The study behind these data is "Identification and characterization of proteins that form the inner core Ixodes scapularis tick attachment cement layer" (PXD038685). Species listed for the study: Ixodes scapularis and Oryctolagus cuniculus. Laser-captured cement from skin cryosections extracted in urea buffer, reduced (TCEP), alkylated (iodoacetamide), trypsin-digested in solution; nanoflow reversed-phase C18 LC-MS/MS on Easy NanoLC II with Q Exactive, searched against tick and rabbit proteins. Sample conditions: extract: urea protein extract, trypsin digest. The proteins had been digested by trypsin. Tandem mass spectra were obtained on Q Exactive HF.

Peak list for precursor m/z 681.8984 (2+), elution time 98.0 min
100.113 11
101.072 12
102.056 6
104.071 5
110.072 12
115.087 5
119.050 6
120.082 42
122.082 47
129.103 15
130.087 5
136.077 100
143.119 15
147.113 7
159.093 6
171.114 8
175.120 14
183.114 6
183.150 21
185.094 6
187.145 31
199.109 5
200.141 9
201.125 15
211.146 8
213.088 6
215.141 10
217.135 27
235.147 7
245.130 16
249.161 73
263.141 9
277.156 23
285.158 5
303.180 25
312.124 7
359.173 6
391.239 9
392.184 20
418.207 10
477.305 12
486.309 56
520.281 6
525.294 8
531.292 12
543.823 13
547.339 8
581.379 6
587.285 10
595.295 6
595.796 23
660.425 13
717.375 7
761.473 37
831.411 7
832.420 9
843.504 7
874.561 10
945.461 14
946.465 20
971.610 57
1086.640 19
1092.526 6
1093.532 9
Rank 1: YLDPLTLRPFK, high
PTMs: none | Molecular formula: C66H103N15O16 | Precursor error: +8.5 ppm | Share of listed intensity explained: 62% | Bond coverage: 8 of 10
Assignments:
100.113 11 ?
101.072 12 ?
102.056 6 ?
104.071 5 ?
110.072 12 ?
115.087 5 ?
119.050 6 ?
120.082 42 imm. F
122.082 47 ?
129.103 15 y_1-H2O
130.087 5 y_1-NH3
136.077 100 imm. Y
143.119 15 ?
147.113 7 y_1
159.093 6 ?
171.114 8 ?
175.120 14 ?
183.114 6 ?
183.150 21 internal-PL-CO
185.094 6 internal-DP-CO
187.145 31 internal-LT-CO
199.109 5 ?
200.141 9 ?
201.125 15 ?
211.146 8 internal-PL
213.088 6 internal-DP
215.141 10 internal-LT
217.135 27 internal-PF-CO
235.147 7 ?
245.130 16 internal-PF
249.161 73 a_2
263.141 9 ?
277.156 23 b_2
285.158 5 ?
303.180 25 ?
312.124 7 ?
359.173 6 ?
391.239 9 y_3
392.184 20 b_3
418.207 10 ?
477.305 12 y_8-H2O(2+)
486.309 56 y_8(2+)
520.281 6 ?
525.294 8 ?
531.292 12 ?
543.823 13 y_9(2+)
547.339 8 y_4
581.379 6 internal-PLTLR
587.285 10 ?
595.295 6 ?
595.796 23 ?
660.425 13 y_5
717.375 7 ?
761.473 37 y_6
831.411 7 ?
832.420 9 ?
843.504 7 ?
874.561 10 y_7
945.461 14 ?
946.465 20 ?
971.610 57 y_8
1086.640 19 y_9
1092.526 6 ?
1093.532 9 ?
Looks chimeric with: VAPFNNWLDGAR (2+), giving b_2 171.11, y_1 175.12, y_3 303.18, y_4 418.21, y_5 531.29, y_6 717.38, y_8 945.46, y_9 1092.53